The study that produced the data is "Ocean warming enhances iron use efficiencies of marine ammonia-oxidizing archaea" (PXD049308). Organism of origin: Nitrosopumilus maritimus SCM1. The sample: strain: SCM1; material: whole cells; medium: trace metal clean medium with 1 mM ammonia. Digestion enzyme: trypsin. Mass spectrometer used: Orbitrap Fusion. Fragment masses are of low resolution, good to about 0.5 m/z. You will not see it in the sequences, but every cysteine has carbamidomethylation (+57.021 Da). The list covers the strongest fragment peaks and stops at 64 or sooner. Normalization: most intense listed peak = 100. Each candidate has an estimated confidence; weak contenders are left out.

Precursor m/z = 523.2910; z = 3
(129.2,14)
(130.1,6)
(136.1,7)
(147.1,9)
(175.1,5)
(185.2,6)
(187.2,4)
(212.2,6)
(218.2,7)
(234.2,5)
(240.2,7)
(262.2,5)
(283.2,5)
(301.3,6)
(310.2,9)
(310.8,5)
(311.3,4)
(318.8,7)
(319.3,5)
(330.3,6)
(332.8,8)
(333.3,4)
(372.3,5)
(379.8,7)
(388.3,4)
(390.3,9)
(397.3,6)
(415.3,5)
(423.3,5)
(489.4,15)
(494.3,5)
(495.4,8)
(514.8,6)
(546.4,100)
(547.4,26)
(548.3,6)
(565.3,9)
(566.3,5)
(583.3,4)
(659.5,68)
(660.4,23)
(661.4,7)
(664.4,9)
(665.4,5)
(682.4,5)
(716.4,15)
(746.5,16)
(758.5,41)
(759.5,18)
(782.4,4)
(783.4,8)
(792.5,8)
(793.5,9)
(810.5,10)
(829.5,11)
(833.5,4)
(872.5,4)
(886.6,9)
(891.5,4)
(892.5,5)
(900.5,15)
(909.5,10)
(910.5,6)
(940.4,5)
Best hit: EKNPNVQVIGVQSR
Assignment confidence: confident
Not ruled out: none in contention
PTMs: none; Elemental formula: C66H114N22O22; Error: +2.1 ppm; Intensity explained: 60%; Backbone bonds with an ion: 9 of 13; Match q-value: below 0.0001; Species: Nitrosopumilus maritimus; Observed mass: 1566.851 Da
Labelled peaks: {"175.1": "y1", "240.2": "b2-H2O", "262.2": "y2", "330.3": "y6^2+", "379.8": "y7^2+", "390.3": "y3", "489.4": "y4", "546.4": "y5", "547.4": "y5 M+1", "565.3": "b5-H2O", "583.3": "b5", "659.5": "y6", "660.4": "y6 M+1", "664.4": "b6-H2O", "682.4": "b6", "758.5": "y7", "759.5": "y7 M+1", "792.5": "b7-H2O", "793.5": "b7-NH3", "810.5": "b7", "886.6": "y8", "892.5": "b8-NH3", "909.5": "b8", "910.5": "b8 M+1"}